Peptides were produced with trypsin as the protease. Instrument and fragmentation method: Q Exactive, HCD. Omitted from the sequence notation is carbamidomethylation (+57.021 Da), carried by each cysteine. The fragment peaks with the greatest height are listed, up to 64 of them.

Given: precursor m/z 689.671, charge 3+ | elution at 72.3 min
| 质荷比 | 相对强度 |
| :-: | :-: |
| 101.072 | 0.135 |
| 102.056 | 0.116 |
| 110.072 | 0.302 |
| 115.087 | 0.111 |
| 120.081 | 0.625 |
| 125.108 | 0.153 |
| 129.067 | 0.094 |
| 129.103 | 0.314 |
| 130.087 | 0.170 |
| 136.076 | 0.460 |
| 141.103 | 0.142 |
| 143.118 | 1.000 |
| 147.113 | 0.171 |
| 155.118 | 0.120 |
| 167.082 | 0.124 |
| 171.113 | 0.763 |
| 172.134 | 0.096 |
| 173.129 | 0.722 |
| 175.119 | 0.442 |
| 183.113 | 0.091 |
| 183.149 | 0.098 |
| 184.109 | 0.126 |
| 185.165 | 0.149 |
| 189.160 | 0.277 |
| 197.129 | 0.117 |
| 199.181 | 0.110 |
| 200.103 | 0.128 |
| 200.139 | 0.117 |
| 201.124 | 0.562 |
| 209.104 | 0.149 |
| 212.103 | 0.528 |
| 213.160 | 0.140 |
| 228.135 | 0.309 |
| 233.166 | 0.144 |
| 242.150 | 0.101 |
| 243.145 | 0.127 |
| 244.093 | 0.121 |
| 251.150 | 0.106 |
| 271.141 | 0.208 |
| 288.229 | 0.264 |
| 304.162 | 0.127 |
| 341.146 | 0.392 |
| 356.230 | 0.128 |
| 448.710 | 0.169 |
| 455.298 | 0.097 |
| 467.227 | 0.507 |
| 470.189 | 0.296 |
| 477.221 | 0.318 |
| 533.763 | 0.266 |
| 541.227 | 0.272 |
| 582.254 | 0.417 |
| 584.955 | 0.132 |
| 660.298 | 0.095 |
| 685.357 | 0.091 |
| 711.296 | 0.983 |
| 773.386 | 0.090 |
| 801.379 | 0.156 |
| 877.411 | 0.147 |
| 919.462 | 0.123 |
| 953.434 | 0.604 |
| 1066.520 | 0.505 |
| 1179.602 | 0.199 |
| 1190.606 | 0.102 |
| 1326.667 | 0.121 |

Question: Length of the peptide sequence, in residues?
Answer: 16 residues long.

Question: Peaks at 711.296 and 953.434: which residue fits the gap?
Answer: The two peaks differ by 242.138; this matches lysine (K) with a diglycine remnant of ubiquitin, residue mass 242.138.

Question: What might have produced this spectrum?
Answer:
  LSPNEEAFILK(+114.04)EDYER	almost certain, 99%

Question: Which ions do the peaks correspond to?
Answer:
711.30  y5
173.13  a2
120.08  imm F
953.43  y6
201.12  b2
212.10  PN internal
467.23  y3
1066.52  y7
136.08  imm Y
175.12  y1
582.25  y4
341.15  PNE internal
477.22  y6++
470.19  PNEE internal
541.23  PNEEA internal
533.76  y7++
1179.60  y8
356.23  LK(+114.04) internal
304.16  y2
184.11  PN-CO internal
244.09  NE internal
1326.67  y9
102.06  imm E
183.11  b2-H2O

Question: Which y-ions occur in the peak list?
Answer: y1, y2, y3, y4, y5, y6, y7, y8 and y9.